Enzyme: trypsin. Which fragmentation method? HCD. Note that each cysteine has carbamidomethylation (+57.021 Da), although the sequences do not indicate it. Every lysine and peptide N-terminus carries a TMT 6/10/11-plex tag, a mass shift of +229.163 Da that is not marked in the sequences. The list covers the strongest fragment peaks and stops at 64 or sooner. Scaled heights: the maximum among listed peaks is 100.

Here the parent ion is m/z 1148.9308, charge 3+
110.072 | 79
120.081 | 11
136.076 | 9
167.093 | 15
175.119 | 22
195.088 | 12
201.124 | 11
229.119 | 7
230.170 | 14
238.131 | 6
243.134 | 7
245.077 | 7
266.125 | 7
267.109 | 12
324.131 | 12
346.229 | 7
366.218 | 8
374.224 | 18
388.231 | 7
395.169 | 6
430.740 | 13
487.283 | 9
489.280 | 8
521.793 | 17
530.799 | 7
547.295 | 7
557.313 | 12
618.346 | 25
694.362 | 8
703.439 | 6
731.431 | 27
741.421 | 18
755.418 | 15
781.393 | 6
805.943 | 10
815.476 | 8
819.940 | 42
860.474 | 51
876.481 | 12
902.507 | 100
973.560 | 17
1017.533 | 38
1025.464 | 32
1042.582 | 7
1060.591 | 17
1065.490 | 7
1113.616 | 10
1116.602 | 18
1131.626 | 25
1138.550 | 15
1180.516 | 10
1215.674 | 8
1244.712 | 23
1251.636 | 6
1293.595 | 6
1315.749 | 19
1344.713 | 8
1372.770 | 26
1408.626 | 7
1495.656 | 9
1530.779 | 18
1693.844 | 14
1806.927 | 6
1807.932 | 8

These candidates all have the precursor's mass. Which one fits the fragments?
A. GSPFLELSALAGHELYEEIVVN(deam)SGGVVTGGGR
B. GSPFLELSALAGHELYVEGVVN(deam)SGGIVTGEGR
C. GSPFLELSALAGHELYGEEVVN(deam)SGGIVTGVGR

GSPFLELSALAGHELYGEEVVN(deam)SGGIVTGVGR (C). The number of matched b and y ions is 17 for A, 17 for B and 25 for C.

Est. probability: 99%
Labelled peaks: 175.119 (y1) | 388.231 (y4) | 489.280 (y5) | 815.476 (y9) | 902.507 (y10) | 1017.533 (y11) | 1116.602 (y12) | 1215.674 (y13) | 1344.713 (y14) | 1530.779 (y16) | 1693.844 (y17) | 1806.927 (y18) | 374.224 (b2) | 618.346 (b4) | 731.431 (b5) | 860.474 (b6) | 973.560 (b7) | 1060.591 (b8) | 1131.626 (b9) | 1244.712 (b10) | 1315.749 (b11) | 1372.770 (b12) | 755.418 (b13(2+)) | 819.940 (b14(2+)) | 876.481 (b15(2+)) | 741.421 (y8-NH3) | 1042.582 (b8-H2O) | 1113.616 (b9-H2O) | 346.229 (a2) | 703.439 (a5) | 167.093 (internal GH-CO) | 195.088 (internal GH) | 201.124 (internal LS) | 229.119 (internal EV) | 243.134 (internal LE) | 266.125 (internal AGH) | 267.109 (internal HE) | 324.131 (internal GHE) | 395.169 (internal AGHE) | 110.072 (imm(H)) | 120.081 (imm(F)) | 136.076 (imm(Y)) | 230.170 (cleaved tag) | 1807.932 (y18 M+1)